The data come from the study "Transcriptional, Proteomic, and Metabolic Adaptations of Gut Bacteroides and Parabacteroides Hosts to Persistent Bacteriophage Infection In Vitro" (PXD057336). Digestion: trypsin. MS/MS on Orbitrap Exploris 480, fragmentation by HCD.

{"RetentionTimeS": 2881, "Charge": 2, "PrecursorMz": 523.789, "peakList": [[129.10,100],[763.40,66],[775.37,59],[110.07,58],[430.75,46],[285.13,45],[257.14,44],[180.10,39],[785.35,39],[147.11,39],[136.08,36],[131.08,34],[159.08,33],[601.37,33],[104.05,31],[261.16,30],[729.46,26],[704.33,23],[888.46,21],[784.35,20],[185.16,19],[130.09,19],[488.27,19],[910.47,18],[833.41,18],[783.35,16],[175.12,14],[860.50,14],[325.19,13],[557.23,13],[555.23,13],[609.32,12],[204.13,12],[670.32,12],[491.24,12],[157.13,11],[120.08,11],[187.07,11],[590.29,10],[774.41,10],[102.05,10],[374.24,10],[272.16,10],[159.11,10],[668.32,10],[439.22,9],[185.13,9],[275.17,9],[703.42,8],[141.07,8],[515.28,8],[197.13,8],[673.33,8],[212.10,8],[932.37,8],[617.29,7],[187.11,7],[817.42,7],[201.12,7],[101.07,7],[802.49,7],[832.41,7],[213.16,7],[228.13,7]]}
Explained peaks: 147.11 = y1 +K, 204.13 = y2 +G, 261.16 = y3 +G, 374.24 = y4 +L, 601.37 = y6 +NL, 729.46 = y7 +K, 860.50 = y8 +M, 430.75 = y8^2, 488.27 = y9^2 +D, 187.07 = b2 +AD, 673.33 = b6, 129.10 = y1-H2O, 130.09 = y1-NH3, 187.11 = y2-NH3, 159.08 = a2, 515.28 = p-NH3^2, 228.13 = int(LGG), 104.05 = imm(M)
Candidate: ADMKNLLGGK, 99%
Modified residues: none | Chemical formula: C44H79N13O14S | Calculated monoisotopic mass: 1045.5590 Da | Share of listed intensity explained: 35% | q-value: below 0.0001 | Observed mass: 1045.563 Da
Apparently also in the isolation window: SAIANWEQK [z=2] - 272.16 = b3, 275.17 = y2, 590.29 = y4, 704.33 = y5, 775.37 = y6, 888.46 = y7